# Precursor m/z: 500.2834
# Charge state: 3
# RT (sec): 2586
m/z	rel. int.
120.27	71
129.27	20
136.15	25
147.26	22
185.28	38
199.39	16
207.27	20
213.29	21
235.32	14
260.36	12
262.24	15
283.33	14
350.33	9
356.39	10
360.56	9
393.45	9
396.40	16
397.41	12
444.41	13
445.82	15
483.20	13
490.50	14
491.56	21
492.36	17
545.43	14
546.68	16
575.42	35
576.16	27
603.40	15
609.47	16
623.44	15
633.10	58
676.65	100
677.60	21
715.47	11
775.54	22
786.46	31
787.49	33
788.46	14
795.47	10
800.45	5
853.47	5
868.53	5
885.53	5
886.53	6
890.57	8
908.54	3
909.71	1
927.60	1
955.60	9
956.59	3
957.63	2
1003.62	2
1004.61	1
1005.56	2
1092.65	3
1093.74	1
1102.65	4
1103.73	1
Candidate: FSDVRDVALVHIK 0.99
PTMs: none
Formula: C68H111N19O19
Precursor error: -1.3 ppm
Bonds covered: 9 of 12
Measured neutral mass: 1497.828 Da
Order not shown by the fragments: V4-D6, V7-A8
What each peak is: {"676.65": "y12++", "120.27": "immonium F", "633.10": "y11++", "575.42": "y10++", "147.26": "y1", "199.39": "y3++", "609.47": "y5", "260.36": "y2", "360.56": "b6++", "350.33": "b3", "890.57": "b8", "1102.65": "b10", "1003.62": "b9", "1103.73": "b10 isotope", "1004.61": "b9 isotope"}

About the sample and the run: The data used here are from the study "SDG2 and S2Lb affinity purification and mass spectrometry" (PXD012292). Sample source (organism): Arabidopsis thaliana. Sample conditions: material: seedlings; time: 10 days old. The enzyme used for digestion was trypsin. Tandem mass spectra were obtained on Orbitrap Fusion. The fragment scans are low resolution (about ±0.5 m/z).